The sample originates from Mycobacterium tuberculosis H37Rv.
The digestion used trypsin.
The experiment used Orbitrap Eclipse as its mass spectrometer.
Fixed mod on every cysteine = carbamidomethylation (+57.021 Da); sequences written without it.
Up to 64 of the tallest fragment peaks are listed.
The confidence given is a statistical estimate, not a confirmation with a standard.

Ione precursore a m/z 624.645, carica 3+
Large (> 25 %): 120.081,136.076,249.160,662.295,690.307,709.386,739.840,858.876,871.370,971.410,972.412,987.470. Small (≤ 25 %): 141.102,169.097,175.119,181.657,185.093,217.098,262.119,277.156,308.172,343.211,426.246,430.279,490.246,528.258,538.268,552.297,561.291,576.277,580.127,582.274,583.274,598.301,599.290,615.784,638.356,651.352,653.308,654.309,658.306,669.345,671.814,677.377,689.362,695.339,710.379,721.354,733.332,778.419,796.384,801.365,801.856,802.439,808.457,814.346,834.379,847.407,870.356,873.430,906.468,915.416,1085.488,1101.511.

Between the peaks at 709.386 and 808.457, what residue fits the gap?
Peak-to-peak difference 99.071; matches valine (V), residue mass 99.068.

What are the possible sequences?
APIGLGEAVETTAGDM[+15.9949]PAR, 99%

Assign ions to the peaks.
141.102 a2+, 169.097 b2+, 175.119 y1+, 343.211 y3+, 426.246 y4-CH4SO+, 490.246 y4+, 582.274 y11++, 638.356 b7+, 662.295 y6+, 709.386 b8+, 733.332 y7+, 808.457 b9+, 834.379 y8+

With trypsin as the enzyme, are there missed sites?
Zero.

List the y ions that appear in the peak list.
y1, y3, y4, y6, y7, y8 and y11.

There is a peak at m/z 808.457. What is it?
At m/z 808.457 the ion is b9+, which denotes the first 9 residues (APIGLGEAV), charge 1+.